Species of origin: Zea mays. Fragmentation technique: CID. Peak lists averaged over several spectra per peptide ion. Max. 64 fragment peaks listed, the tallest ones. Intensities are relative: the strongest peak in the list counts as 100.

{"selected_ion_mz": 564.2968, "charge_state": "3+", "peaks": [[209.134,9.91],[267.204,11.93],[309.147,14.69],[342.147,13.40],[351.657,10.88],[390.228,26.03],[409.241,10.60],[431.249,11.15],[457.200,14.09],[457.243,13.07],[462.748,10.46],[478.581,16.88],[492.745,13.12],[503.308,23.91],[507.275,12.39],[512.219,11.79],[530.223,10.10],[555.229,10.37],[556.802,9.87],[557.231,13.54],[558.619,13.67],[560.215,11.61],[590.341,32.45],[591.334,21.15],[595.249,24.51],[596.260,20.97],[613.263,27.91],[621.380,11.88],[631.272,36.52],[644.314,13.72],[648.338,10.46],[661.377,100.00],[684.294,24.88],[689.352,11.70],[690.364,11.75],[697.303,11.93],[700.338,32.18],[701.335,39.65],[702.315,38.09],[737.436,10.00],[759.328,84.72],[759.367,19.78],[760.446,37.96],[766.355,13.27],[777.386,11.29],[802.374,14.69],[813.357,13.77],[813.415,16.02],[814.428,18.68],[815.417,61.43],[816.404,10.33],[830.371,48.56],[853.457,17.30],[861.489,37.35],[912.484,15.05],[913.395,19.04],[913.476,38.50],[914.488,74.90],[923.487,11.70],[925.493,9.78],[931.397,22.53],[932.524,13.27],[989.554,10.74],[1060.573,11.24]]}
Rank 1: HGFTSTAGATVASIDKK, 99%
PTMs: none; Formula: C73H119N21O25; Share of listed intensity explained: 50%; Bond coverage: 12 of 16; Residues the ladder does not order: G2-F3, T4-S5, D15-K17
Matched peaks:
661.377: y6
759.328: b8
830.371: b9
702.315: b7
760.446: y7
861.489: y8
631.272: b6
590.341: y5
613.263: b6-H2O
390.228: y3
684.294: b7-H2O
503.308: y4
931.397: b10
913.395: b10-H2O
802.374: a9
457.200: b10-H2O++
558.619: p-NH3+++
342.147: b3
932.524: y9
512.219: b5-H2O
777.386: y16++
1060.573: y11
431.249: y8++
351.657: b7++
989.554: y10
530.223: b5